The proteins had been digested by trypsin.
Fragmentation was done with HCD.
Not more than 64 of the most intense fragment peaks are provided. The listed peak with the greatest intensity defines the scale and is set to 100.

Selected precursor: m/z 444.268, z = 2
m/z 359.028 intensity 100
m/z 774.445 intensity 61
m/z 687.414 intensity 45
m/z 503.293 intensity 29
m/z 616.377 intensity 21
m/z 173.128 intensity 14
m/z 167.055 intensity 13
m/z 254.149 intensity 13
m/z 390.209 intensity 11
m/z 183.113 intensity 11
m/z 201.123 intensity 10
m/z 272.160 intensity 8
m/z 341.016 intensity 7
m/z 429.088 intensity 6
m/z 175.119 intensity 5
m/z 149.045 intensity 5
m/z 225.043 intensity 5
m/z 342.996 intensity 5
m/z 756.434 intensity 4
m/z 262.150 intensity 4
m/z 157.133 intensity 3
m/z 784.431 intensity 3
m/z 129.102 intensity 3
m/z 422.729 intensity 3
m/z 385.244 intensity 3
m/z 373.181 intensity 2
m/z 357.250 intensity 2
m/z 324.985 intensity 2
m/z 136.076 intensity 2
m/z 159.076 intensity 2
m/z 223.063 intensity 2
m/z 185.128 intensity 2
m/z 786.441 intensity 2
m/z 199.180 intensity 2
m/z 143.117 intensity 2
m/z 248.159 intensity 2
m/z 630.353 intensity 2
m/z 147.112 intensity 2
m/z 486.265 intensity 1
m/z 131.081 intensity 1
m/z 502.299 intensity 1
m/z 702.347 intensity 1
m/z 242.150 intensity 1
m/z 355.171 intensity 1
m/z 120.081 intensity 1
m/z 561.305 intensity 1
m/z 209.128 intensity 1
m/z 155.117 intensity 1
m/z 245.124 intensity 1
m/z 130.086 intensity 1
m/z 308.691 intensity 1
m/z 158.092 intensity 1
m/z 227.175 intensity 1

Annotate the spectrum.
ion	m/z
y1 +R	175.119
y2 +S	262.150
y3 +Q	390.209
y4 +L	503.293
y5 +L	616.377
y5(2+)	308.691
y6 +A	687.414
y7 +S	774.445
b2 +IS	201.123
b3 +A	272.160
b4 +L	385.244
y1-NH3	158.092
y2-NH3	245.124
y3-NH3	373.181
y4-NH3	486.265
y7-H2O	756.434
b2-H2O	183.113
b3-H2O	254.149
a2	173.128
a4	357.250
internal-SA-CO	131.081
internal-AL-CO	157.133
internal-SA	159.076
internal-AL	185.128
internal-LL-CO	199.180
internal-LL	227.175
internal-LQ	242.150

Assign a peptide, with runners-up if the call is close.
ISALLQSR
Posterior probability: 0.99

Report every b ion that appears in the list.
b2, b3 and b4.